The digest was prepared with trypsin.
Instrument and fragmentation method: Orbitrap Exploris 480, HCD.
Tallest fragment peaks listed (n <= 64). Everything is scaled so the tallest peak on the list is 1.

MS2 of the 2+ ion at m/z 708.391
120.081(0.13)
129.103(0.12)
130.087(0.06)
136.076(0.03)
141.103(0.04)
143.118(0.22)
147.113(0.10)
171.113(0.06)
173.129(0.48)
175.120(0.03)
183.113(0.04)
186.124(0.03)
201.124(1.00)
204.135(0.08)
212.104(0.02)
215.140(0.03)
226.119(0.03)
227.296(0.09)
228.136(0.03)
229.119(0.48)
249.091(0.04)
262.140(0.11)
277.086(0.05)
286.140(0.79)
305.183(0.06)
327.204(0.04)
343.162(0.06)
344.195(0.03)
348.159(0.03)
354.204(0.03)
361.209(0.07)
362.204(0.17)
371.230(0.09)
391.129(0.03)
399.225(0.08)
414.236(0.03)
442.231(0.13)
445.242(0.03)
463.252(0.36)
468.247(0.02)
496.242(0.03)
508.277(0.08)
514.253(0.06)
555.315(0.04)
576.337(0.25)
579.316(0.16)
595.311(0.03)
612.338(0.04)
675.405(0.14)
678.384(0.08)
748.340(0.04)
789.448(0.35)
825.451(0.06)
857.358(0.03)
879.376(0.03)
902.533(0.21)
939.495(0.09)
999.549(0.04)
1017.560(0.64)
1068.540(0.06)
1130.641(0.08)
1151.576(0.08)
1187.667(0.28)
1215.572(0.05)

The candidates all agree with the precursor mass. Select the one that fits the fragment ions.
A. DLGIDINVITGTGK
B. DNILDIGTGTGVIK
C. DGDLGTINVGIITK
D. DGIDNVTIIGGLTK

DLGIDINVITGTGK, option A.

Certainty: 0.99
Identified fragments: {"y1-H2O": 129.10, "y1-NH3": 130.09, "internal LG-CO": 143.12, "y1": 147.11, "internal LG": 171.11, "y2-H2O": 186.12, "a2": 201.12, "y2": 204.14, "internal IT": 215.14, "internal IN": 228.14, "b2": 229.12, "b3": 286.14, "y3": 305.18, "internal INV": 327.20, "internal DIN": 343.16, "y4-H2O": 344.20, "y4": 362.20, "a4": 371.23, "b4": 399.23, "internal DINV": 442.23, "y5-H2O": 445.24, "y5": 463.25, "b5-H2O": 496.24, "b5": 514.25, "y6": 576.34, "y7": 675.41, "y8": 789.45, "y9": 902.53, "y10-H2O": 999.55, "y10": 1017.56, "y11": 1130.64, "y12": 1187.67}